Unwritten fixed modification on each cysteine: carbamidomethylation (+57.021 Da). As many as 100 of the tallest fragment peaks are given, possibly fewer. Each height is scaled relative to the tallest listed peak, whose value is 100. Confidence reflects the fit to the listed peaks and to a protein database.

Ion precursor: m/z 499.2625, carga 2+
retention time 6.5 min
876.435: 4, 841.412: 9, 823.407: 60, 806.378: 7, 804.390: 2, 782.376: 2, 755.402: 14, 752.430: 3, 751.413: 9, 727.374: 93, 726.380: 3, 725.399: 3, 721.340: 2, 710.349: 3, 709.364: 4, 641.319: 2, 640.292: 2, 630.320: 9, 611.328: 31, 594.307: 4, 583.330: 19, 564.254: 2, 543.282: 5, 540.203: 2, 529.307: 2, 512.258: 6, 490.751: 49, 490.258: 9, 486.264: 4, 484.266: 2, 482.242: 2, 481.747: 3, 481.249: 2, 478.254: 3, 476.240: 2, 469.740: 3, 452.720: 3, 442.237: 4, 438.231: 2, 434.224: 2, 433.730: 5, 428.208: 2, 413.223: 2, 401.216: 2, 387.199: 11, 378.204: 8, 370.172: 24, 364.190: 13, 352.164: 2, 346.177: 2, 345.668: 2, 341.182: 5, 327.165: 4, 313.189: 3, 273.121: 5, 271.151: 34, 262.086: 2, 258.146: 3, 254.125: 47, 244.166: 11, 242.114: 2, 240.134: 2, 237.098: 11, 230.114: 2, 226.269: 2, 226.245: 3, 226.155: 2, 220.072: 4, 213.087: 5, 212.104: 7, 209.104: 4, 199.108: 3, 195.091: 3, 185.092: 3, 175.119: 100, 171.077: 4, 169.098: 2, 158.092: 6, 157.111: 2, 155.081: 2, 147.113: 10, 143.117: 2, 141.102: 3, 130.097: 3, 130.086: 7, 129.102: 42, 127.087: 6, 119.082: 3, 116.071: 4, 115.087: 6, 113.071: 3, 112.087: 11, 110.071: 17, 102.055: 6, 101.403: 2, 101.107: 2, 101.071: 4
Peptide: NRPSGVPDR - 99%
Theoretical neutral mass: 996.5101 Da
Mass error: +0.4 ppm
Share of listed intensity explained: 66%
Bond coverage: 7 of 8
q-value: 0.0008
Observed mass: 996.510 Da
Interpreted peaks: y1 (175.119), y3 (387.199), y4 (486.264), y5 (543.282), y6 (630.320), y7 (727.374), y7++ (364.190), y8++ (442.237), b2 (271.151), b5 (512.258), b6 (611.328), b8 (823.407), y1-NH3 (158.092), y2-NH3 (273.121), y3-NH3 (370.172), y7-H2O (709.364), y7-NH3 (710.349), y8-NH3++ (433.730), b2-NH3 (254.125), b7-NH3++ (346.177), b8-NH3 (806.378), a5 (484.266), a6 (583.330), parent-H2O++ (490.258), parent-NH3++ (490.751), internal PS (185.092), internal PD (213.087), internal PSG (242.114), internal PSGV (341.182), internal PSGVP (438.231), immonium R-NH3 (112.087)

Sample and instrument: The enzyme used for digestion was trypsin. Source instrument: Orbitrap Exploris 480.